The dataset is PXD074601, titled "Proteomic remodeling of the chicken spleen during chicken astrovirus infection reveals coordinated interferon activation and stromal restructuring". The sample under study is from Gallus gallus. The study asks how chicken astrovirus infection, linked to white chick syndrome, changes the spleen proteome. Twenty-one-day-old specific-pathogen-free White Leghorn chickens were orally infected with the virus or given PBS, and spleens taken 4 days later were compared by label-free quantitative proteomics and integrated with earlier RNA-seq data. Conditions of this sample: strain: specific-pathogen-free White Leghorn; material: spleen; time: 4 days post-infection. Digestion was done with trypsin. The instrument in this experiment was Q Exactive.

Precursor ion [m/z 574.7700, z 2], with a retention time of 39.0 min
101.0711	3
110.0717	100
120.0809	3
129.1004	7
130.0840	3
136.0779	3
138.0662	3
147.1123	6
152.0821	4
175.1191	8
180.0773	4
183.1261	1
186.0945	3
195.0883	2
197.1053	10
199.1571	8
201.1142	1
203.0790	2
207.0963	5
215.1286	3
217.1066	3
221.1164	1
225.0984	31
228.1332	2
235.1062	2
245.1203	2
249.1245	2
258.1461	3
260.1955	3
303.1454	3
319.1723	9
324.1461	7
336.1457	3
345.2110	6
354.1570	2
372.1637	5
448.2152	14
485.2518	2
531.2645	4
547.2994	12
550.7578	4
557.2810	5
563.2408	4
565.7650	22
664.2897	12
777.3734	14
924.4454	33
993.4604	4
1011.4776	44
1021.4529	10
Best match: HSFLTDESGR
Assignment confidence: 99%
Mods: none
Error: -0.3 ppm
Share of listed intensity explained: 71%
Precursor neutral mass: 1147.525 Da
Order not fixed by the main ion series: S8-G9
Fragment matches:
110.0717	Imm-H
120.0809	Imm-F
175.1191	y1
197.1053	a2
225.0984	b2
235.1062	internal SF
319.1723	y3
354.1570	b3-H2O
372.1637	b3
448.2152	y4
485.2518	b4
563.2408	y5
565.7650	prec-H2O^2+
664.2897	y6
777.3734	y7
924.4454	y8
993.4604	y9-H2O
1011.4776	y9